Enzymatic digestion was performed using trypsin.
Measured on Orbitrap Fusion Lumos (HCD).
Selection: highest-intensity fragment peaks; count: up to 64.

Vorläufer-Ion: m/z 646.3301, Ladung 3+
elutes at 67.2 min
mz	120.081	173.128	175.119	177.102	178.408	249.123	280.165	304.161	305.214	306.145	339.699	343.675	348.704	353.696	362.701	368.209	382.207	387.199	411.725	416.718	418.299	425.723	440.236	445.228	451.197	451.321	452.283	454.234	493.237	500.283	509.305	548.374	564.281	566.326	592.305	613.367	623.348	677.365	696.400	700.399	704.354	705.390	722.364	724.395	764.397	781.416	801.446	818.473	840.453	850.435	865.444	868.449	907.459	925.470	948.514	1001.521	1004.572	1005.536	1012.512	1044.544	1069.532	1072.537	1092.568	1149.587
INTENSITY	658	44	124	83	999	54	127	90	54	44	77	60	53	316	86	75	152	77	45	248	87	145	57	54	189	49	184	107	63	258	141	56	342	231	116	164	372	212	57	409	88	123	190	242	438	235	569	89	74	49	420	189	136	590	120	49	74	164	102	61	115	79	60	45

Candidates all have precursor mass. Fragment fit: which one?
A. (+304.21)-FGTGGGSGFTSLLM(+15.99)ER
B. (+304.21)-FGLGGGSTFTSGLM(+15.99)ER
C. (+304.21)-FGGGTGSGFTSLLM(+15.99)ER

The answer is C.

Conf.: near certain
Ion assignments: immonium F (120.08); y1 (175.12); FT internal (249.12); y2 (304.16); intact tag (305.21); GFT internal (306.15); y3-CH4SO (387.20); y3 (451.20); b1 (452.28); y4-CH4SO (500.28); b2 (509.31); y4 (564.28); b3 (566.33); y5-CH4SO (613.37); b4 (623.35); y5 (677.37); a5 (696.40); y6-CH4SO (700.40); b5 (724.40); y6 (764.40); b6 (781.42); y7-CH4SO (801.45); a7 (840.45); b7-H2O (850.44); y7 (865.44); b7 (868.45); b8-H2O (907.46); b8 (925.47); y8-CH4SO (948.51); y9-CH4SO (1005.54); y8 (1012.51); a9 (1044.54); y9 (1069.53); b9 (1072.54); y10-CH4SO (1092.57); y11-CH4SO (1149.59)